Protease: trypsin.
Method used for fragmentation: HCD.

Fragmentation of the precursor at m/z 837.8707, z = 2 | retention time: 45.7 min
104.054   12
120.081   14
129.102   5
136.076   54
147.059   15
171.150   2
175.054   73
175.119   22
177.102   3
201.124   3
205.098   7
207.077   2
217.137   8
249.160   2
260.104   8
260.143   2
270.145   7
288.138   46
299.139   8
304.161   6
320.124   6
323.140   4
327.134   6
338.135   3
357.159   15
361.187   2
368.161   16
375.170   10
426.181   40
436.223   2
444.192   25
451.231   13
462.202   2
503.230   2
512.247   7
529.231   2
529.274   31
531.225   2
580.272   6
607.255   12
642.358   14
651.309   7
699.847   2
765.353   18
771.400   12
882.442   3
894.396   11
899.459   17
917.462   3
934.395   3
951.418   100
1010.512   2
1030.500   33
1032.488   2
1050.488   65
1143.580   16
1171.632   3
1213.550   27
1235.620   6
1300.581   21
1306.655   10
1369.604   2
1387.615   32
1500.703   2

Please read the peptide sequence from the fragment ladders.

For precursor m/z 837.8707 and charge 2+: neutral mass 1673.727 Da.

The y-ion series, read from the C-terminus, with a start of 19.018 (water plus a proton):
y1 175.119: +156.101 = R
y2 304.161: +129.042 = E
y3 451.231: +147.070 = F
y4 580.272: +129.041 = E
y5 651.309: +71.037 = A
y6 765.353: +114.044 = N
y7 894.396: +129.043 = E
y8 951.418: +57.022 = G
y9 1050.488: +99.070 = V
y10 1213.550: +163.062 = Y
y11 1300.581: +87.031 = S
y12 1387.615: +87.034 = S
y13 1500.703: +113.088 = L/I
MH+ exceeds the last y ion by 174.03, corresponding to a stretch of undetermined residues

The b-ion series, read from the N-terminus, with a start of 1.007 (one proton):
b(n) 175.054: +174.047 = tentatively S + S
b(n) 288.138: +113.084 = L/I
b(n) 375.170: +87.032 = S
b(n) 462.202: +87.032 = S

Together the steps give <gap 174.047>LSSYVGENAEFER, with each open stretch written as its mass. Each L may be isoleucine.

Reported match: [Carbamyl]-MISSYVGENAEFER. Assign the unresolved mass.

[Carbamyl]-M accounts for the 174.047 gap (calc. 174.046).
Total: 1673.736 Da calculated, 1673.727 Da from the precursor.

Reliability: strong
Explained peaks: 104.05 is immonium M; 120.08 is immonium F; 136.08 is immonium Y; 147.06 is a1; 175.05 is b1; 175.12 is y1; 201.12 is internal IS; 260.14 is a2; 288.14 is b2; 304.16 is y2; 320.12 is internal SSY-H2O; 338.14 is internal SSY; 357.16 is b3-H2O; 375.17 is b3; 444.19 is b4-H2O; 451.23 is y3; 462.20 is b4; 580.27 is y4; 607.26 is b5-H2O; 651.31 is y5; 765.35 is y6; 894.40 is y7; 934.40 is y8-NH3; 951.42 is y8; 1050.49 is y9; 1213.55 is y10; 1300.58 is y11; 1369.60 is y12-H2O; 1387.62 is y12; 1500.70 is y13